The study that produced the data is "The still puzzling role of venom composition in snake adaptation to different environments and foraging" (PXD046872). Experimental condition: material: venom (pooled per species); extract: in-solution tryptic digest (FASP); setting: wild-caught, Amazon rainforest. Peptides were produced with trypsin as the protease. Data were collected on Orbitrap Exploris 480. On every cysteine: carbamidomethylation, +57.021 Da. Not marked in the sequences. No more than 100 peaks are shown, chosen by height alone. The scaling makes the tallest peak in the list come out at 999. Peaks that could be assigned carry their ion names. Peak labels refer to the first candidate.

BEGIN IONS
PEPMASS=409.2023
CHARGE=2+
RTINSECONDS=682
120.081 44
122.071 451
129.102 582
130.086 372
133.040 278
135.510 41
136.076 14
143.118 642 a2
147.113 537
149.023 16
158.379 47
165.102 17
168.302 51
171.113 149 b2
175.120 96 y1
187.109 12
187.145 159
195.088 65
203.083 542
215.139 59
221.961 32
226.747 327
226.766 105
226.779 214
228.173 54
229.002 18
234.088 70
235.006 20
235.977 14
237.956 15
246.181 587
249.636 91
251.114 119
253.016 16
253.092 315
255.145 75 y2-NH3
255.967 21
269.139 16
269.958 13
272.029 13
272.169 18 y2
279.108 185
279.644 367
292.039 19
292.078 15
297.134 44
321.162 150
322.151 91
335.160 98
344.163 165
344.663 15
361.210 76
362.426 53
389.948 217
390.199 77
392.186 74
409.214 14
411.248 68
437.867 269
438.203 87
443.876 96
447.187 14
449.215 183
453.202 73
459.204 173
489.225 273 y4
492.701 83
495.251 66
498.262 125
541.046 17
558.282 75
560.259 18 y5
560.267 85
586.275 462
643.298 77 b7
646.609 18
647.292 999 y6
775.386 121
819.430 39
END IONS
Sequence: GISAGCPR (0.95)
Elemental formula: C32H56N12O11S
Precursor mass error: -1.4 ppm
Intensity explained: 21%
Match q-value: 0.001
Termini: one end was not made by the enzyme
Residues whose order the peaks leave open: G1-I2, G5-C6